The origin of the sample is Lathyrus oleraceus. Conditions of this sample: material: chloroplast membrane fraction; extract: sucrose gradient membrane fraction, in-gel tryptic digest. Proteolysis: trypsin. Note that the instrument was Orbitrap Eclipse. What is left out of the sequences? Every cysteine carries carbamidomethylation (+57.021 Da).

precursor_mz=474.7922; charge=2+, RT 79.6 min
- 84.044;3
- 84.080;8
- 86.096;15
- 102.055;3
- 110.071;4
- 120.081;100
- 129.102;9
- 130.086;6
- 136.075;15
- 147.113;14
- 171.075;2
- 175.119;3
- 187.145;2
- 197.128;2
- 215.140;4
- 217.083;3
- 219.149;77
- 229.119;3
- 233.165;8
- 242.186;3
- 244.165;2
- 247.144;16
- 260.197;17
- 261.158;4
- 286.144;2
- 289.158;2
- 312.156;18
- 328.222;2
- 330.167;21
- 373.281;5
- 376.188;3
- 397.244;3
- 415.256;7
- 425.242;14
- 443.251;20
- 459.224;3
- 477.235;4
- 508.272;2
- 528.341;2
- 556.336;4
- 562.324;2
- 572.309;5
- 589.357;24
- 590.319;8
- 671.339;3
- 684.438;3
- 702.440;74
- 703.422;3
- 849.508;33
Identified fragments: y1 +K 147.113; y2 +I 260.197; y3 +L 373.281; y5 +DT 589.357; y6 +L 702.440; y7 +F 849.508; b2 +VF 247.144; y1-H2O 129.102; y1-NH3 130.086; y2-H2O 242.186; a2 219.149; TL-CO internal 187.145; TL-H2O internal 197.128; TL internal 215.140; DT internal 217.083; LD internal 229.119; FL-CO internal 233.165; FL internal 261.158; LDT-H2O internal 312.156; TLI internal 328.222; LDT internal 330.167; FLD internal 376.188; LDTL internal 443.251; FLDT internal 477.235; Imm-K-NH3 84.080; Imm-L/I 86.096; Imm-F 120.081
Putative peptide: VFLDTLIK
Estimated probability: 99%
Also possible: none close
Modified residues: none; Elemental formula: C46H77N9O12; Theoretical neutral mass: 947.5692 Da; Precursor error: +0.7 ppm; Share of listed intensity explained: 84%; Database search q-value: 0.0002; Species: Pisum sativum